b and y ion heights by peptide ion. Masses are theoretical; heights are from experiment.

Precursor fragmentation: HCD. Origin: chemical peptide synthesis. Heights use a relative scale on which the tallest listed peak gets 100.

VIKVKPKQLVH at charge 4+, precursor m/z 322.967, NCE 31
156.077 / 100% y1 | 213.160 / 2% b2 | 255.145 / 17% y2 | 341.255 / 4% b3 | 359.569 / 6% y9 3+ | 361.221 / 26% y6 2+ | 368.229 / 10% y3 | 397.264 / 9% y10 3+ |
425.269 / 20% y7 2+ | 461.316 / 3% b8 2+ | 474.803 / 17% y8 2+ | 496.288 / 8% y4 | 538.851 / 27% y9 2+ | 595.393 / 1% y10 2+ | 624.383 / 5% y5 | 721.436 / 46% y6 |
849.531 / 6% y7 | 921.624 / 9% b8 | 948.599 / 2% y8

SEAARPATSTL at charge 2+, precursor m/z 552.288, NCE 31
132.102 / 28% y1 | 217.082 / 82% b2 | 233.150 / 44% y2 | 288.119 / 20% b3 | 320.182 / 5% y3 | 342.177 / 3% b7 2+ | 359.156 / 3% b4 | 392.701 / 7% b8 2+ |
436.217 / 4% b9 2+ | 486.741 / 3% b10 2+ | 515.257 / 34% b5 | 589.319 / 10% y6 | 683.347 / 20% b7 | 745.420 / 12% y7 | 784.395 / 42% b8 | 816.457 / 30% y8 |
871.427 / 57% b9 | 887.495 / 100% y9 | 972.474 / 38% b10

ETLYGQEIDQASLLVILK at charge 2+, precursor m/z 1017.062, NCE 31
147.113 / 40% y1 | 231.098 / 42% b2 | 260.197 / 72% y2 | 344.182 / 58% b3 | 373.281 / 71% y3 | 472.349 / 53% y4 | 507.245 / 12% b4 | 585.433 / 31% y5 |
698.517 / 11% y6 | 785.549 / 38% y7 | 821.368 / 11% b7 | 856.587 / 32% y8 | 984.645 / 28% y9 | 1099.672 / 100% y10 | 1212.756 / 45% y11 | 1341.799 / 59% y12 |
1526.879 / 54% y14

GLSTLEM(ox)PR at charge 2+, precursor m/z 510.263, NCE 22
171.113 / 43% b2 | 258.145 / 20% b3 | 272.172 / 19% y2 | 331.171 / 8% y5 2+ | 359.193 / 7% b4 | 381.694 / 8% y6 2+ | 419.207 / 19% y3 | 425.210 / 69% y7 2+ |
472.277 / 16% b5 | 548.250 / 100% y4 | 601.319 / 2% b6 | 661.334 / 63% y5 | 748.355 / 2% b7 | 762.381 / 47% y6 | 849.413 / 95% y7

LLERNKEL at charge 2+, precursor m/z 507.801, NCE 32
132.102 / 10% y1 | 227.175 / 16% b2 | 261.145 / 4% y2 | 356.218 / 2% b3 | 377.732 / 5% b6 2+ | 389.239 / 2% y3 | 394.717 / 9% y6 2+ | 442.253 / 100% b7 2+ |
451.259 / 54% y7 2+ | 503.282 / 2% y4 | 512.319 / 7% b4 | 626.362 / 8% b5 | 659.383 / 14% y5 | 754.457 / 48% b6 | 788.426 / 73% y6 | 883.500 / 14% b7 |
901.510 / 48% y7

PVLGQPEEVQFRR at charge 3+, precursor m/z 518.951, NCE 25
197.128 / 17% b2 | 310.213 / 4% b3 | 353.211 / 1% y5 2+ | 417.733 / 1% y6 2+ | 495.293 / 2% b5 | 530.780 / 9% y8 2+ | 594.810 / 2% y9 2+ | 623.320 / 27% y10 2+ |
679.862 / 100% y11 2+ | 729.397 / 20% y12 2+

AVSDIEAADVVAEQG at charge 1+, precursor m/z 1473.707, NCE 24
615.298 / 7% b6 | 686.336 / 13% b7 | 717.341 / 4% y7 | 757.373 / 24% b8 | 788.378 / 5% y8 | 859.416 / 4% y9 | 872.400 / 45% b9 | 971.468 / 100% b10 |
988.458 / 6% y10 | 1070.536 / 71% b11 | 1141.573 / 38% b12 | 1270.616 / 30% b13 | 1398.675 / 24% b14